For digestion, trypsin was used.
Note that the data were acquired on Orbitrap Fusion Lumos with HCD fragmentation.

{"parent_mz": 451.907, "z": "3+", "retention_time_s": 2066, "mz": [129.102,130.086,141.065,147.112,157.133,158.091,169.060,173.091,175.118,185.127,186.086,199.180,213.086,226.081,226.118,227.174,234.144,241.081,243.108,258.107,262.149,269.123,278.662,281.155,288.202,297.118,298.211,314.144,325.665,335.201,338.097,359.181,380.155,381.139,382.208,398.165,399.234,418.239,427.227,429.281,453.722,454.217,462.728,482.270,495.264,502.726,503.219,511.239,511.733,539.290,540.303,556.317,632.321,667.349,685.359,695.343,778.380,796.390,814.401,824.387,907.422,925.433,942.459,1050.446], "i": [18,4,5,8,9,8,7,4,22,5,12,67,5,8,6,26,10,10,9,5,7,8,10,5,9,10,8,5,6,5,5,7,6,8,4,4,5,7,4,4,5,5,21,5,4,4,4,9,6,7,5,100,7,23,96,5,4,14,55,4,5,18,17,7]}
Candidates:
1. LLANQEEGT[Dehydrated]QIR | very likely
Modified residues: dehydration on T9 | Chemical formula: C57H96N18O20 | Calculated monoisotopic mass: 1352.7048 Da | Bonds covered: 8 of 11 | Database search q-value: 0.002 | Observed mass: 1352.699 Da
Fragment assignments: 556.317 y5 | 685.359 y6 | 199.180 a2 | 814.401 y7 | 227.174 b2 | 667.349 y6-H2O | 175.118 y1 | 462.728 y8-H2O++ | 925.433 y8-NH3 | 942.459 y8 | 796.390 y7-H2O | 186.086 internal-AN | 278.662 y5++ | 288.202 y2 | 243.108 internal-NQ | 157.133 internal-LA-CO | 158.091 y1-NH3 | 269.123 internal-GT[Dehydrated]Q | 298.211 b3 | 539.290 y5-NH3 | 399.234 y3-NH3 | 314.144 internal-ANQ | 141.065 internal-GT[Dehydrated] | 482.270 y4-NH3 | 185.127 internal-LA | 258.107 internal-QE | 382.208 internal-GT[Dehydrated]QI | 427.227 internal-LANQ | 398.165 internal-EGT[Dehydrated]Q